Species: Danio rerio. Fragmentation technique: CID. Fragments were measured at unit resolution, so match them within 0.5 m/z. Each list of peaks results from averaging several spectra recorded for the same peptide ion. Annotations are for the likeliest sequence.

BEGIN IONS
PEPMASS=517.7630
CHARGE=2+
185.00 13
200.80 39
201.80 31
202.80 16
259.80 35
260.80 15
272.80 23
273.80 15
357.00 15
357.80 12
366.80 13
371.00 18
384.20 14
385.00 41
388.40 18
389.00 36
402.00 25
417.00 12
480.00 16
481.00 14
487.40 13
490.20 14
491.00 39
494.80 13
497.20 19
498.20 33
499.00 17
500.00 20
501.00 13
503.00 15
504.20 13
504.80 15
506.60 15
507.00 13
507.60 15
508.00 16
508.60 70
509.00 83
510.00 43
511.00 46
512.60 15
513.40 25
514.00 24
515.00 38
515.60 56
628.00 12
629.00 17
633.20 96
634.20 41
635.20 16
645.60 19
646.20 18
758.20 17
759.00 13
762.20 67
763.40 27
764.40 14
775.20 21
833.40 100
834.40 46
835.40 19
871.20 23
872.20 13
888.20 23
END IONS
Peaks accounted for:
| m/z | ion |
|---|---|
| 259.80 | y2 +IK |
| 389.00 | y3 +E |
| 633.20 | y5 +IM |
| 762.20 | y6 +E |
| 833.40 | y7 +A |
| 417.00 | y7^2 |
| 272.80 | b3 +SNA |
| 402.00 | b4 +E |
| 515.00 | b5 +I |
| 646.20 | b6 +M |
| 775.20 | b7 +E |
| 888.20 | b8 +I |
| 371.00 | y3-H2O |
| 185.00 | b2-NH3 |
| 628.00 | b6-H2O |
| 629.00 | b6-NH3 |
| 758.20 | b7-NH3 |
| 871.20 | b8-NH3 |
| 509.00 | precursor-H2O^2 |
| 634.20 | y5+i |
| 834.40 | y7+i |
| 872.20 | b8-NH3+i |
Peptide call: SNAEIMEIK - almost certain
Formula: C43H75N11O16S
Calculated mass: 1033.5114 Da
Share of listed intensity explained: 46%
Cleavages seen: 7 of 8